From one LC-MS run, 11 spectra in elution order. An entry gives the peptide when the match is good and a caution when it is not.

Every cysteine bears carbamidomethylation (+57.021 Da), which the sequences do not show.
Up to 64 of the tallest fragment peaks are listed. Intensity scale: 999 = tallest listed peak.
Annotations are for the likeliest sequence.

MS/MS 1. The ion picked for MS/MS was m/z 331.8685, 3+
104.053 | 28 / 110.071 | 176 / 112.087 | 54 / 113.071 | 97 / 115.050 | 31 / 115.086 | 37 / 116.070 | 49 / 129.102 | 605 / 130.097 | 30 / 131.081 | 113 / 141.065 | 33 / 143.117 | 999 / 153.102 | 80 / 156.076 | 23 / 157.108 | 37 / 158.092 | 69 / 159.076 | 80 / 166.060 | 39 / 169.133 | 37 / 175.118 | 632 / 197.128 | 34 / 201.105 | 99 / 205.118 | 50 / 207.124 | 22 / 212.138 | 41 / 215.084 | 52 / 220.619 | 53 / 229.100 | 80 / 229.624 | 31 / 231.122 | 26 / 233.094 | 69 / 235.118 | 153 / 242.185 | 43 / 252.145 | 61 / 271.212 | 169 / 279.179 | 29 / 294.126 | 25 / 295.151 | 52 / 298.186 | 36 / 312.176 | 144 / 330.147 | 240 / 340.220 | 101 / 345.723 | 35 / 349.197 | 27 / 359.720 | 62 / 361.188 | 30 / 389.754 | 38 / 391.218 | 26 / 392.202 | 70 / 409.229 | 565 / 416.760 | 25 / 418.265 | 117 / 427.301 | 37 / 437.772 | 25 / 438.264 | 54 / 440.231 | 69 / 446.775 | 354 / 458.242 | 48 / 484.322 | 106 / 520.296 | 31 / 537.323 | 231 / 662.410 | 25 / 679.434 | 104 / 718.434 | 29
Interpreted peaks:
175.118 y(1)
129.102 b(2)^2
409.229 y(3)
110.071 immonium H
312.176 y(2)
392.202 y(3)-NH3
158.092 y(1)-NH3
112.087 immonium R-NH3
295.151 y(2)-NH3
205.118 y(3)^2
157.108 y(1)-H2O
104.053 immonium M
391.218 y(3)-H2O
Best hit: KKMVPPHR as its M+1 isotope
Match confidence: 0.70
Competing matches: something else (0.30)

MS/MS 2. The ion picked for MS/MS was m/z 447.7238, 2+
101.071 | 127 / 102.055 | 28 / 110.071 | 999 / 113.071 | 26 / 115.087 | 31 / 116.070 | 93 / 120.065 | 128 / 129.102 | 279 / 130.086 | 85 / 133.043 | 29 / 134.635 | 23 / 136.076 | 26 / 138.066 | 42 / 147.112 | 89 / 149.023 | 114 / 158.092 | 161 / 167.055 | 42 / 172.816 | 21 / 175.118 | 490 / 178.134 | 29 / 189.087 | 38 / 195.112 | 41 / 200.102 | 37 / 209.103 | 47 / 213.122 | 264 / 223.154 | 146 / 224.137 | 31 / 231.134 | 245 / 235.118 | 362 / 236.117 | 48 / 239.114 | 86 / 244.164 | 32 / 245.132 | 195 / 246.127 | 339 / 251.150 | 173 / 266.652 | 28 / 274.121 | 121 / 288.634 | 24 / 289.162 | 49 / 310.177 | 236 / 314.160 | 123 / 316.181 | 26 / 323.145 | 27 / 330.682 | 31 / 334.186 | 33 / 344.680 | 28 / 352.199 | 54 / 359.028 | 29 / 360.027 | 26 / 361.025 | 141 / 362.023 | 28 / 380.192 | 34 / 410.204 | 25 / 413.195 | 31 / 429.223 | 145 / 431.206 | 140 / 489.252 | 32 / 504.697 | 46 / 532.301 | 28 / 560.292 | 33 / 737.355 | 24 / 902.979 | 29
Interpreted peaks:
110.071 immonium H
245.132 b(4)^2
251.150 b(2)
223.154 a(2)
120.065 y(1)
101.071 immonium Q
352.199 b(3)
189.087 y(2)-H2O
560.292 b(5)
334.186 b(3)-H2O
489.252 b(4)
532.301 a(5)
102.055 y(1)-H2O
344.680 b(6)^2
Best hit: HLTHAQST
Match confidence: 0.75
Competing matches: something else (0.25)

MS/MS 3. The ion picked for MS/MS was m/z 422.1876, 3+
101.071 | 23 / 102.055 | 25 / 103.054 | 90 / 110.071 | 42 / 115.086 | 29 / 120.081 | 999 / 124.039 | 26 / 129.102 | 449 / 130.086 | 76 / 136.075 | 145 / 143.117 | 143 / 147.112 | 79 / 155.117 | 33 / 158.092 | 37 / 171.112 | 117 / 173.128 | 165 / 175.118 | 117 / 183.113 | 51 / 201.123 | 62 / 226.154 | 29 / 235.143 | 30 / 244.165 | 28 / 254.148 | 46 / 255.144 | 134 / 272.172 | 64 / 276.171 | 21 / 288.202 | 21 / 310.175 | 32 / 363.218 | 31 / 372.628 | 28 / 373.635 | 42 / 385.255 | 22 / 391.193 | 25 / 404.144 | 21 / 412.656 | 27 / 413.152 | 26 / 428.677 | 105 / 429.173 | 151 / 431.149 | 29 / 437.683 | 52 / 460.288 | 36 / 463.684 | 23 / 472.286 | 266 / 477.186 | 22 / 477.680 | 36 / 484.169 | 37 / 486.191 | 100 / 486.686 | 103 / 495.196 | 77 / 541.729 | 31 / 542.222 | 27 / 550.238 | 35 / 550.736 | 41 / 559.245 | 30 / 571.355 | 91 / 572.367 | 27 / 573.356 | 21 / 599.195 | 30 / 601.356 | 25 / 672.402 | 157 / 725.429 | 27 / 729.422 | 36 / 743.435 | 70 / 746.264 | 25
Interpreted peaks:
120.081 immonium F
129.102 y(1)-H2O
429.173 b(7)^2
428.677 y(7)-H2O^2
486.686 y(8)-NH3^2
486.191 b(8)^2
147.112 y(1)
495.196 y(8)^2
130.086 y(1)-NH3
437.683 y(7)^2
550.736 y(9)-NH3^2
477.680 b(8)-NH3^2
550.238 y(9)-H2O^2
559.245 y(9)^2
372.628 y(6)-NH3^2
391.193 b(3)
102.055 immonium E
477.186 b(8)-H2O^2
276.171 b(2)
Best hit: FKDLGEENFK plus a calcium ion in place of two protons (+37.947 Da), site not determined
Match confidence: 0.90
Competing matches: none

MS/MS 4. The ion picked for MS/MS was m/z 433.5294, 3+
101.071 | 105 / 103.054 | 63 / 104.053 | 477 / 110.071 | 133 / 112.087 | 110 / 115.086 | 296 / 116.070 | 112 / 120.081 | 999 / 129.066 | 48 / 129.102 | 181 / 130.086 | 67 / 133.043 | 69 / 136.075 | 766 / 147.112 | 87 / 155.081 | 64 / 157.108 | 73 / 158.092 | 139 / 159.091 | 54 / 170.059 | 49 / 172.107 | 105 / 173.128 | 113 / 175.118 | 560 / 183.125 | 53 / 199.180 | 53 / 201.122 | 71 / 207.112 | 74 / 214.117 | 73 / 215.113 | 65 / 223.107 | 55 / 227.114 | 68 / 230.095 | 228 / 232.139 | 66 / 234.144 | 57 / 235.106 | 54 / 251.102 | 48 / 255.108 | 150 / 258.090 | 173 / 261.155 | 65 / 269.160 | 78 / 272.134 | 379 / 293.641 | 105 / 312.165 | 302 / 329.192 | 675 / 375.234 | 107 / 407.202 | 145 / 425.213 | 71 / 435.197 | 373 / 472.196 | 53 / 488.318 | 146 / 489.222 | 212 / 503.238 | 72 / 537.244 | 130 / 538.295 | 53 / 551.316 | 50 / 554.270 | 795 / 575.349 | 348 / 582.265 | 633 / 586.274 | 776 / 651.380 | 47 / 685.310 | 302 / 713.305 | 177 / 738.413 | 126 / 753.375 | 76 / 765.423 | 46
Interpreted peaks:
120.081 immonium F
554.270 a(4)
586.274 y(5)
136.075 immonium Y
329.192 y(3)
582.265 b(4)
175.118 y(1)
104.053 immonium M
272.134 b(2)
435.197 b(3)
312.165 y(3)-NH3
685.310 a(5)
230.095 int(PC-CO)
489.222 y(4)
713.305 b(5)
258.090 int(PC)
255.108 b(2)-NH3
407.202 a(3)
158.092 y(1)-NH3
112.087 immonium R-NH3
293.641 y(5)^2
157.108 y(1)-H2O
133.043 immonium C(cam)
232.139 y(2)
215.113 y(2)-NH3
155.081 int(PG)
472.196 y(4)-NH3
Best hit: RDYFMPCPGR
Match confidence: 0.99
Competing matches: none

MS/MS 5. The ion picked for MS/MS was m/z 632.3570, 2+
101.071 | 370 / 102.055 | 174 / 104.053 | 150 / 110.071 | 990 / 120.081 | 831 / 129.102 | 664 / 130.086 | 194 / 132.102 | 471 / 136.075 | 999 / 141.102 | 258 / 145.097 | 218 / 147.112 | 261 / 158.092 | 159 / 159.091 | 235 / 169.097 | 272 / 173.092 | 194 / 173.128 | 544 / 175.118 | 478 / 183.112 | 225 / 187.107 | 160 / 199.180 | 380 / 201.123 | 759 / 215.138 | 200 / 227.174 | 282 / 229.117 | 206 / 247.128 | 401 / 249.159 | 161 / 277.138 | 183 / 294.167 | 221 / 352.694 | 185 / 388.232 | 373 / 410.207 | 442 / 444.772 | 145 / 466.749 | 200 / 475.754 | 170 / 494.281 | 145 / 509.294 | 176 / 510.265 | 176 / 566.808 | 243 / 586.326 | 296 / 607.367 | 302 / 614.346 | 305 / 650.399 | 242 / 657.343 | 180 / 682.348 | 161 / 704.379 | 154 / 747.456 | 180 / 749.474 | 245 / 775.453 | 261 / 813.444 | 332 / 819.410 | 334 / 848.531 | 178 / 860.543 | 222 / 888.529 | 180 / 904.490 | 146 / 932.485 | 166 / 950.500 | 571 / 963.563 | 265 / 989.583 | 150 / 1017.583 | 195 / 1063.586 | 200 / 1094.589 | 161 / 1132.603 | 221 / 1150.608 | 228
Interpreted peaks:
110.071 immonium H
201.123 b(2)
950.500 y(8)
173.128 a(2)
132.102 y(1)
247.128 y(2)
388.232 b(7)^2
813.444 y(7)
607.367 b(5)
169.097 int(PA)
775.453 b(7)
141.102 int(PA-CO)
566.808 b(10)^2
1150.608 y(10)
183.112 b(2)-H2O
860.543 a(8)
294.167 int(HR)
1132.603 b(10)
229.117 y(2)-H2O
466.749 y(8)-H2O^2
1063.586 y(9)
1017.583 b(9)
747.456 a(7)
657.343 y(6)
888.529 b(8)
509.294 b(9)^2
102.055 immonium E
475.754 y(8)^2
932.485 y(8)-H2O
989.583 a(9)
444.772 b(8)^2
494.281 int(SLHR)
Best hit: LSLHRPALEDL
Match confidence: 0.99
Competing matches: none

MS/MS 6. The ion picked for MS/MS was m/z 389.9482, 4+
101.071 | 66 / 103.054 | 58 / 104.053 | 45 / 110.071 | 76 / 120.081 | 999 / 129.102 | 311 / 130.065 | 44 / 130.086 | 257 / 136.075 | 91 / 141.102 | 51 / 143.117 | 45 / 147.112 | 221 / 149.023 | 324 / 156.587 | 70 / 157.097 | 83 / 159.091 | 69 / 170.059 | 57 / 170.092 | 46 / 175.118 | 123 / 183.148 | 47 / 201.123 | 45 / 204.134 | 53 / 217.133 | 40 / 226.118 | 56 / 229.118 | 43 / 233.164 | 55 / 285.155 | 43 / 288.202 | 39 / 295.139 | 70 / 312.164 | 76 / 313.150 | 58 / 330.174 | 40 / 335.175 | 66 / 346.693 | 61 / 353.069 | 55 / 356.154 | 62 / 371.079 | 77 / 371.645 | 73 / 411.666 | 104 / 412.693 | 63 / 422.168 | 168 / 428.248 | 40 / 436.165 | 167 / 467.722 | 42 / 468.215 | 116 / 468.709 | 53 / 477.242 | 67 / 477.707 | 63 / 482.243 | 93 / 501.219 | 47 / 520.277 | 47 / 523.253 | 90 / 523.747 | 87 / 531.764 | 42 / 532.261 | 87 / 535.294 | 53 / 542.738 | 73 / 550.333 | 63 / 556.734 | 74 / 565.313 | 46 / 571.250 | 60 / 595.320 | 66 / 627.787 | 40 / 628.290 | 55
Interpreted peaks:
120.081 immonium F
129.102 y(1)-H2O
130.086 y(1)-NH3
147.112 y(1)
532.261 y(9)-NH3^2
312.164 b(4)-H2O
156.587 b(4)-H2O^2
477.242 b(5)
101.071 immonium Q
313.150 b(4)-NH3
226.118 b(3)-NH3
531.764 y(9)-H2O^2
428.248 y(4)-NH3
330.174 b(4)
Best hit: KGGSFQLNELQGLK and a calcium ion in place of two protons (+37.947 Da), position not fixed by the fragments
Match confidence: 0.40
Competing matches: something else (0.60)

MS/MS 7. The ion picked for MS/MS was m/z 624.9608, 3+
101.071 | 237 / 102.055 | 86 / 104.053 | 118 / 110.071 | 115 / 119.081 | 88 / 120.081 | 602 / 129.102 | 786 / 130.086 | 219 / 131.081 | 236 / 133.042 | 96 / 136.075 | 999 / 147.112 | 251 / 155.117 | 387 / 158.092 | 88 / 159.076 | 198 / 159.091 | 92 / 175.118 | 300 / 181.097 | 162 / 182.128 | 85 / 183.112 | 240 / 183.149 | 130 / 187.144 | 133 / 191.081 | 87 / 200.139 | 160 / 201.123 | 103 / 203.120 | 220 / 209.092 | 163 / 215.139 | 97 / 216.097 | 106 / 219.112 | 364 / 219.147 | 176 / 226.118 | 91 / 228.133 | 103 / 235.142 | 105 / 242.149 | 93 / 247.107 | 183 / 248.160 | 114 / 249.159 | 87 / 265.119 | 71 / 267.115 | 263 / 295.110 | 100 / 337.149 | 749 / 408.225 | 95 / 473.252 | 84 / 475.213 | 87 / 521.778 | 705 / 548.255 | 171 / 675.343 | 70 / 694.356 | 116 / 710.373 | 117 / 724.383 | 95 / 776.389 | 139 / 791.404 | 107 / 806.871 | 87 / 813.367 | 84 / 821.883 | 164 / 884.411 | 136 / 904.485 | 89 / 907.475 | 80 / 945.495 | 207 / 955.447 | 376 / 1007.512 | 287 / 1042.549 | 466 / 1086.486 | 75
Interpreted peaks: none
Best hit: not identified

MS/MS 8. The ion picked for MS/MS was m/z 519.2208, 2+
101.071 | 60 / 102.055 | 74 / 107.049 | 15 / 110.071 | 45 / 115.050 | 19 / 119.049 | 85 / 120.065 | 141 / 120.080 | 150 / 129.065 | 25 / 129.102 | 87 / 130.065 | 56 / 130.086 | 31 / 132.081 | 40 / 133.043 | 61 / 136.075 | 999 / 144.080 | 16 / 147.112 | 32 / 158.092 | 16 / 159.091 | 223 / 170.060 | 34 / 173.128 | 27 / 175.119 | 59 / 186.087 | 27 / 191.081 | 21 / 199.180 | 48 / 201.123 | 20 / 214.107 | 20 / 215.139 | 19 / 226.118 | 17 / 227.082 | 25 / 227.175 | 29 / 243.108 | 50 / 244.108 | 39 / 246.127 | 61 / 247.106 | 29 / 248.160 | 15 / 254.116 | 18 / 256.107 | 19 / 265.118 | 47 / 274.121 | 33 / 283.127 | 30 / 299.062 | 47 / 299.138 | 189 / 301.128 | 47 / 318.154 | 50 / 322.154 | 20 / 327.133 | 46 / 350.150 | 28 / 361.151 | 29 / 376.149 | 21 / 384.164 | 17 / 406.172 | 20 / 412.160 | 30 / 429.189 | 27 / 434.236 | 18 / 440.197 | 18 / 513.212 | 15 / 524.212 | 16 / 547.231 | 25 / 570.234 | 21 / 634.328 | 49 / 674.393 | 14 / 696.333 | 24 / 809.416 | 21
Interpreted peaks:
136.075 immonium Y
159.091 immonium W
299.138 a(2)
120.065 y(1)
102.055 y(1)-H2O
101.071 immonium Q
243.108 int(GGQ)
301.128 int(WGG)
265.118 y(2)-H2O
327.133 b(2)
244.108 int(WG)
283.127 y(2)
350.150 int(YW)
429.189 int(WGGQ)
186.087 int(GQ)
570.234 b(4)
406.172 int(GGQY)
322.154 int(YW-CO)
115.050 int(GG)
158.092 int(GQ-CO)
513.212 b(3)
Best hit: YYWGGQYT
Match confidence: 0.65
Competing matches: something else (0.35)

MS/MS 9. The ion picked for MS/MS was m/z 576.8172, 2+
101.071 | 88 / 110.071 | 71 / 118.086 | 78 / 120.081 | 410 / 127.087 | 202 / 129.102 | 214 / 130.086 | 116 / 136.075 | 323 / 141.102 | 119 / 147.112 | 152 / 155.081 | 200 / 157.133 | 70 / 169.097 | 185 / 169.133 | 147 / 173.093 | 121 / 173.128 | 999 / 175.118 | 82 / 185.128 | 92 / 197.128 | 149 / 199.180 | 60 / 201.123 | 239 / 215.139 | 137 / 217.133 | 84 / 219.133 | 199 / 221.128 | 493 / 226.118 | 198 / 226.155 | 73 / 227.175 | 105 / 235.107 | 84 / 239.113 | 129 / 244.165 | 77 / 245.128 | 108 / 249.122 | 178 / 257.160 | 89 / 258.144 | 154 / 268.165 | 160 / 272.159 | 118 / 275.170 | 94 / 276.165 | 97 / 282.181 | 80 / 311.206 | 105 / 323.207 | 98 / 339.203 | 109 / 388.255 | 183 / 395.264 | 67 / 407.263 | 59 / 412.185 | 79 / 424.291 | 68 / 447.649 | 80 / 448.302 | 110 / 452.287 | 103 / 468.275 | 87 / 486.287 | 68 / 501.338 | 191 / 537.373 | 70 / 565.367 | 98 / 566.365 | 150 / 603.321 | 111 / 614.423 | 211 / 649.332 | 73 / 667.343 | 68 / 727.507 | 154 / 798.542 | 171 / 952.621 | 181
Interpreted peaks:
221.128 a(2)
120.081 immonium F
136.075 immonium Y
201.123 y(2)-H2O
219.133 y(2)
249.122 b(2)
268.165 int(APV)
272.159 y(3)-H2O
339.203 int(APVA)
468.275 y(5)-H2O
282.181 int(LAP)
412.185 b(3)
118.086 y(1)
649.332 b(6)-H2O
486.287 y(5)
667.343 b(6)
Best hit: TFYALAPVATV
Match confidence: 0.99
Competing matches: none

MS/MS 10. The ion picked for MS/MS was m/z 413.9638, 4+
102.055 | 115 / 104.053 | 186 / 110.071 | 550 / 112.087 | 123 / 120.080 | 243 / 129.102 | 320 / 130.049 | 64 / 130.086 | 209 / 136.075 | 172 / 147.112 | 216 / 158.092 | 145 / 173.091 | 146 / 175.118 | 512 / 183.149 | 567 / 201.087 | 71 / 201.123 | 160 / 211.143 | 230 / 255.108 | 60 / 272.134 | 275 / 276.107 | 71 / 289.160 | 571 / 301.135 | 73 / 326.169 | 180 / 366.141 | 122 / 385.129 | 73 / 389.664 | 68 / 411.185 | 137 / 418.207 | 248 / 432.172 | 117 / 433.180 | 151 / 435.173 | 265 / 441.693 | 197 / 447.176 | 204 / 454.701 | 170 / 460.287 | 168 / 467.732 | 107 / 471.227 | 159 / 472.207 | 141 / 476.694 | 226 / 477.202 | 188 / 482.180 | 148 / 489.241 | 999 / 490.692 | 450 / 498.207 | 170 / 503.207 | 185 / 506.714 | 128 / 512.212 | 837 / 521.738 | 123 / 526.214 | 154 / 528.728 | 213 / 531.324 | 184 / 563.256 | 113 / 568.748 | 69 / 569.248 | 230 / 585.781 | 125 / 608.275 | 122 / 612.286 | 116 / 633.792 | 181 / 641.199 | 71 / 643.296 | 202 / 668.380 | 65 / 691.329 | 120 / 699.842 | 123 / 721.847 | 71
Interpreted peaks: none
Best hit: unknown

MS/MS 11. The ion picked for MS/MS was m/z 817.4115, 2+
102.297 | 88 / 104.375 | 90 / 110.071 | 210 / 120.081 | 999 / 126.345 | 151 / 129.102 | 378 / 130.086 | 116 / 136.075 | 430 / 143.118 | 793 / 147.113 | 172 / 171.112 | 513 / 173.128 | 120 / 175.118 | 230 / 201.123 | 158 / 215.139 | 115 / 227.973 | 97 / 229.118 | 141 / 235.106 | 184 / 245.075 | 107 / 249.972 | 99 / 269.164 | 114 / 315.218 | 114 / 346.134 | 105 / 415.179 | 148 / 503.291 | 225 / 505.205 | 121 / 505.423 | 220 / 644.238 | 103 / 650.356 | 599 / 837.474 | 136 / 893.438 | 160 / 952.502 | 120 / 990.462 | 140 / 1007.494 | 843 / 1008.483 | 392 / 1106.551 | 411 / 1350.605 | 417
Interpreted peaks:
120.081 immonium F
1007.494 y(8)
143.118 a(2)
650.356 y(5)
171.112 b(2)
1350.605 y(11)
1106.551 y(9)
503.291 y(4)
893.438 y(7)
201.123 int(ID-CO)
229.118 int(ID)
990.462 y(8)-NH3
245.075 int(DE)
Best hit: GLIDEVNQDFTNRI
Match confidence: 0.99
Competing matches: none

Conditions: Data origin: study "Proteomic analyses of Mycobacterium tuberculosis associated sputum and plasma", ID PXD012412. Organisms in this study: Mycobacterium tuberculosis and Homo sapiens. The sample: extract: FASP tryptic digest. The digest was prepared with trypsin. Fragmentation was carried out by HCD, with Q Exactive as the instrument.